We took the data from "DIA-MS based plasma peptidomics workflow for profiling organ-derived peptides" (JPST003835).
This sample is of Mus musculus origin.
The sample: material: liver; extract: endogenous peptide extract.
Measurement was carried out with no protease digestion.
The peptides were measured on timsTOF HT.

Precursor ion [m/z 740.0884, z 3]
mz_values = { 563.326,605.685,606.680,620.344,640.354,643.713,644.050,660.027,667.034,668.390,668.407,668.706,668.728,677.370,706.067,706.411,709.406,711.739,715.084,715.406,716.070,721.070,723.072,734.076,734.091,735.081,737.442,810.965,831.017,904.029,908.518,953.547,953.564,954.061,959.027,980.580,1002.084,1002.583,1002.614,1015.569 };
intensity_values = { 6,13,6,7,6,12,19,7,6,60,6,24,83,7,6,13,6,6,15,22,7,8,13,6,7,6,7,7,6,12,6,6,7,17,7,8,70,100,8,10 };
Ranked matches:
1. SQPVSVKERIDNKRHAALLG (prob. 90%)
Elemental formula: C95H164N32O29
Theoretical neutral mass: 2217.2342 Da
Precursor mass error: +4.1 ppm
Observed mass: 2217.243 Da
Order taken from the database: S1-Q2, S5-V6, K7-D11, R14-A17, L19-G20
Annotated peaks: 737.442 [y(7)], 810.965 [y(14)^2], 904.029 [y(16)^2], 953.547 [y(17)^2], 1002.084 [y(18)^2], 668.390 [y(18)^3], 620.344 [b(11)^2], 677.370 [b(12)^2], 959.027 [b(17)^2], 1015.569 [b(18)^2], 734.076 [prec-18^3], 668.728 [y(18)^3+i], 1002.583 [y(18)^2+i]